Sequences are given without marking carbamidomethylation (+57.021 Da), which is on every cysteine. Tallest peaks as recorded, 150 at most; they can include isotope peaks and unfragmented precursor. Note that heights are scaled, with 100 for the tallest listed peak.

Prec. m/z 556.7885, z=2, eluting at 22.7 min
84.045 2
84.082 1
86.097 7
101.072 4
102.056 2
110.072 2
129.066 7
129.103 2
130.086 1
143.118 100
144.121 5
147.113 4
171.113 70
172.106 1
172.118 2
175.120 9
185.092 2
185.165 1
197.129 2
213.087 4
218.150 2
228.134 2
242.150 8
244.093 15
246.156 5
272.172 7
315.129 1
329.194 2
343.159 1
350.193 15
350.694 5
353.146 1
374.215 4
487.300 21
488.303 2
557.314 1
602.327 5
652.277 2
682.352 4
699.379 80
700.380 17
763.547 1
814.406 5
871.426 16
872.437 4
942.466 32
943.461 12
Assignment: AVAGDPDLQAR
Est. probability: 99%
Intensity explained: 91%
Bond coverage: 9 of 10
Protein match: Anti-sigma factor (Pden_4559, A1BAS8)
Species: Paracoccus denitrificans
Neutral mass: 1111.562 Da
Annotated peaks: 84.045 [imm Q-NH3], 86.097 [imm L/I], 101.072 [imm Q], 129.066 [int AG], 143.118 [a2], 144.121 [a2 iso1], 171.113 [b2], 172.118 [b2 iso1], 175.120 [y1], 185.092 [int DP-CO], 213.087 [int DP], 228.134 [int VAG], 242.150 [b3], 244.093 [int AGD], 246.156 [y2], 343.159 [int VAGD], 350.193 [y6++], 350.694 [y6++ iso1], 374.215 [y3], 487.300 [y4], 488.303 [y4 iso1], 602.327 [y5], 682.352 [y6-NH3], 699.379 [y6], 700.380 [y6 iso1], 814.406 [y7], 871.426 [y8], 872.437 [y8 iso1], 942.466 [y9]

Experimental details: Organism(s): Paracoccus denitrificans PD1222. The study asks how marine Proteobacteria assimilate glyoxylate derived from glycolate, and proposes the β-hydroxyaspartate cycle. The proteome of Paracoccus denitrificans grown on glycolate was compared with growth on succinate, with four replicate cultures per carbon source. Proteins were cut into peptides with trypsin. Recorded on Q Exactive.